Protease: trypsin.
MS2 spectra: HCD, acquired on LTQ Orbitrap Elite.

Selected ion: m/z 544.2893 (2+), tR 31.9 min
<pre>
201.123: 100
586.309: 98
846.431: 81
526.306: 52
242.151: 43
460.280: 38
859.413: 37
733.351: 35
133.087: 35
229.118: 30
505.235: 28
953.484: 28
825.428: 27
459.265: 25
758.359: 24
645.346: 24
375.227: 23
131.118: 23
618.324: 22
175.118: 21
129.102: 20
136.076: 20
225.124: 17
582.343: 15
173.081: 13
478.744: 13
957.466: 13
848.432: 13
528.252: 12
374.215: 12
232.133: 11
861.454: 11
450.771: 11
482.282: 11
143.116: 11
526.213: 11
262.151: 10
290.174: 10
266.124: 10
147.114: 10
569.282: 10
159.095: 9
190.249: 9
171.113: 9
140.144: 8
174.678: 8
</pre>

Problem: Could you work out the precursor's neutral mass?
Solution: The calculation (m/z − 1.00728) × 2 returns 1086.564 Da.

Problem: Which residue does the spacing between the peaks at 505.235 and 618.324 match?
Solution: That is a gap of 113.089, so it matches leucine or isoleucine (L/I) (residue mass 113.084).

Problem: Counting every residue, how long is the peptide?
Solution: 10 residues long.

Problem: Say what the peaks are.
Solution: y1 at 175.118, b2-NH3 at 225.124, b2 at 242.151, y2 at 262.151, y9-H2O²⁺ at 478.744, y5 at 505.235, y6 at 618.324, y7 at 733.351, y8 at 846.431, y9-NH3 at 957.466

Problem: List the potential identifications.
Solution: LQLDLGGESR
Match confidence: 99%

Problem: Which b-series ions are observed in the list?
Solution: b2.

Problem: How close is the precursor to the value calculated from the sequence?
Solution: By calculation the m/z is 544.2907, which means an error of -2.7 ppm.

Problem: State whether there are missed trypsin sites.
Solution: No missed cleavages.